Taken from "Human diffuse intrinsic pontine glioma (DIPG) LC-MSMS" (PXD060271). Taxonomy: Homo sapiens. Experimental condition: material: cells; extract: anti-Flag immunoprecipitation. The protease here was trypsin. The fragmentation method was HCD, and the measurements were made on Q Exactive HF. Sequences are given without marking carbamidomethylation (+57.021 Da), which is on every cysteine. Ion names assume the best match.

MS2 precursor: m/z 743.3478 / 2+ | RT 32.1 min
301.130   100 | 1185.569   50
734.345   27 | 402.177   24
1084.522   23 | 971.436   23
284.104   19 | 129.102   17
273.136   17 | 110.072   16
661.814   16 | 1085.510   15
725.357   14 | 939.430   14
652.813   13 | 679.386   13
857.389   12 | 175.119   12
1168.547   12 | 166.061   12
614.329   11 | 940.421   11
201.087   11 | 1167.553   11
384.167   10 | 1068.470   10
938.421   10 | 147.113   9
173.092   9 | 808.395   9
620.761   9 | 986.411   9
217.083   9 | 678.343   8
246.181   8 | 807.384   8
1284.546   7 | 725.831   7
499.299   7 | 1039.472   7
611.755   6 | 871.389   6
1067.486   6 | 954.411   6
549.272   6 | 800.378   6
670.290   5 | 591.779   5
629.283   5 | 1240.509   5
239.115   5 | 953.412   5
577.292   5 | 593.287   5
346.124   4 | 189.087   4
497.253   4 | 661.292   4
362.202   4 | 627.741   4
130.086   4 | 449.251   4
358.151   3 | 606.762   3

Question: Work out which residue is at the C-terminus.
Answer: K, lysine.

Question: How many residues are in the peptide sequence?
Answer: Residue count: 12.

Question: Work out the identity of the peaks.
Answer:
110.072	imm(H)
129.102	y1-H2O
130.086	y1-NH3
147.113	y1
239.115	int. HT
246.181	y2
273.136	a2
301.130	b2
384.167	b3-H2O
402.177	b3
497.253	b4-H2O
549.272	y4
593.287	y10++
611.755	b10-H2O++
620.761	b10++
652.813	y11-H2O++
661.292	b11-H2O++
661.814	y11++
670.290	b11++
734.345	prec-H2O++
800.378	y6
857.389	y7
954.411	y8-NH3
971.436	y8
1067.486	y9-NH3
1084.522	y9
1167.553	y10-H2O
1168.547	y10-NH3
1185.569	y10
1240.509	b10

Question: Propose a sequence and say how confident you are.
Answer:
  YHTINGHNCE(me)VK: 0.90